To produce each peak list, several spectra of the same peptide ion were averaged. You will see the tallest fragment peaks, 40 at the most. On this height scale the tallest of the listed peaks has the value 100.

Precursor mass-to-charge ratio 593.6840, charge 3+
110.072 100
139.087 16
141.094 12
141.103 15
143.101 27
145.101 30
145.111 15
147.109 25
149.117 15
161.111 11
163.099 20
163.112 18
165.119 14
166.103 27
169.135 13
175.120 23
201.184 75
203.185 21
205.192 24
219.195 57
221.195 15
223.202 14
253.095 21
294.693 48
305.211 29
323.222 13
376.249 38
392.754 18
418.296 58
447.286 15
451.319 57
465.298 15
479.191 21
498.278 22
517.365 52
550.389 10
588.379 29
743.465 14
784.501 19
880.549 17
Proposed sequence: (itraq8)-LVPEHDPVHK(itraq8) [secure, 99%]
PTMs: an iTRAQ 8-plex tag on the N-terminus and an iTRAQ 8-plex tag on K10; Theoretical neutral mass: 1778.0300 Da; Matched intensity: 45%; Backbone bonds with an ion: 6 of 9; Organism: Escherichia coli; Residues whose order the peaks leave open: P3-E4, H5-D6, P7-V8
Peaks accounted for:
H immonium 110.072
HD internal 253.095
y2^2 294.693
tag ion 305.211
y4^2 392.754
b1 418.296
y1 451.319
PEHD internal 479.191
b6^2 498.278
b2 517.365
y2 588.379
b4 743.465
y4 784.501

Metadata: Species of origin: Escherichia coli. Spectra were acquired by HCD fragmentation.